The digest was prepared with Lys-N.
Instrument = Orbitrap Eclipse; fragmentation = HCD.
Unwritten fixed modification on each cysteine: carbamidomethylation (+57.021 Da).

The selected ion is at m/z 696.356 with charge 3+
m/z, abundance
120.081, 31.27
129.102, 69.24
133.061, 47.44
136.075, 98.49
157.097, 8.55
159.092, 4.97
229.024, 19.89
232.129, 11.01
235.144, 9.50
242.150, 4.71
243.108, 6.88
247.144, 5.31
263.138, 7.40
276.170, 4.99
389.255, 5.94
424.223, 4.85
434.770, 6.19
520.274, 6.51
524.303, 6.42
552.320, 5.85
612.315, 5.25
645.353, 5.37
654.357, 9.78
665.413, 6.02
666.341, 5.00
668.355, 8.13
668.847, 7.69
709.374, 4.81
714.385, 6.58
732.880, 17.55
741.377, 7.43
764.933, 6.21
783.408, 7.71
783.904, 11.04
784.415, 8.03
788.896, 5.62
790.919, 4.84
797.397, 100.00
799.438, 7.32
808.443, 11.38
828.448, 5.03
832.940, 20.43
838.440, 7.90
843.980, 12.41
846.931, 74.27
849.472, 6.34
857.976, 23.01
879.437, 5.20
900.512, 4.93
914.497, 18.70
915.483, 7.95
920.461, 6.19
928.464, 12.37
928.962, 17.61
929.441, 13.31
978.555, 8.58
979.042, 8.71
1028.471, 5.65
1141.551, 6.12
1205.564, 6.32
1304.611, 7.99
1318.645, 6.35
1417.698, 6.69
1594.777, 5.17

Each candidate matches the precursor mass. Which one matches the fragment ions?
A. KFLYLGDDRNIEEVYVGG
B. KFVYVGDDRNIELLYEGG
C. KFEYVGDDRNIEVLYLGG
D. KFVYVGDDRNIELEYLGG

Final answer: A, KFLYLGDDRNIEEVYVGG. Matched b and y fragment ions: 10 for A, 2 for B, 2 for C and 2 for D.

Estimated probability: 99%
Marked peaks: 120.081: immonium F; 129.102: internal VG-CO; 133.061: y2; 136.075: immonium Y; 157.097: internal VG; 232.129: y3; 235.144: internal VY-CO; 263.138: internal VY; 276.170: b2; 389.255: b3; 424.223: internal FLY; 552.320: b4; 668.355: b11++; 732.880: b12++; 797.397: b13++; 846.931: b14++; 928.464: b15++; 928.962: b15++ isotope